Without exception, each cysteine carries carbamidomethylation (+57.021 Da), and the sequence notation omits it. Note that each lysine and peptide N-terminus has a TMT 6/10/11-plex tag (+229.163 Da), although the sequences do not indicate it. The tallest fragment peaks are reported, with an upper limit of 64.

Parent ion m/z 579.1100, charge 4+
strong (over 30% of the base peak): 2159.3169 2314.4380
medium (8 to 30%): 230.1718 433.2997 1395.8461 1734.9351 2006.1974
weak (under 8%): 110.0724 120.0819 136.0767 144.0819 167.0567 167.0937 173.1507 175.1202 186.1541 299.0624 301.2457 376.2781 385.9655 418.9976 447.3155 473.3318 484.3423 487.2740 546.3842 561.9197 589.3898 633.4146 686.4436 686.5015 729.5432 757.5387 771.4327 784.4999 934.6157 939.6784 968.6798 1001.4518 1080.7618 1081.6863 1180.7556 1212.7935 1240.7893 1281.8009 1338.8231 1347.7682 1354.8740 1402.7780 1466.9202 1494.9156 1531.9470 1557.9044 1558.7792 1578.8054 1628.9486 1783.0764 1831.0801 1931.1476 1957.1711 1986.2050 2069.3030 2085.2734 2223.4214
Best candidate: TKFVFVTGGVVSSLGK [99%]
Chemical formula: C100[13C]12H184N21[15N]3O27
Monoisotopic mass: 2312.4076 Da
Error: +1.4 ppm
Share of listed intensity explained: 22%
From protein: CTP synthase (pyrG, Q0KCE5)
Location: 2-17
Protein's organism: Cupriavidus necator
Observed mass: 2312.411 Da
Order not shown by the fragments: T1-V4, V11-S12
Ion assignments:
* 1395.8461 = b9
* 230.1718 = whole tag
* 433.2997 = y2
* 376.2781 = y1
* 1081.6863 = b5
* 1180.7556 = b6
* 1494.9156 = b10
* 120.0819 = imm. F
* 1338.8231 = b8
* 934.6157 = b4
* 1281.8009 = b7
* 546.3842 = y3
* 1466.9202 = a10
* 633.4146 = y4

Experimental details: This one is from Cupriavidus necator H16. Peptides were produced with trypsin as the protease. The mass spectrometer was Q Exactive. Peaks come from MaxQuant's processed lists, in which most multiply charged fragments are given as 1+.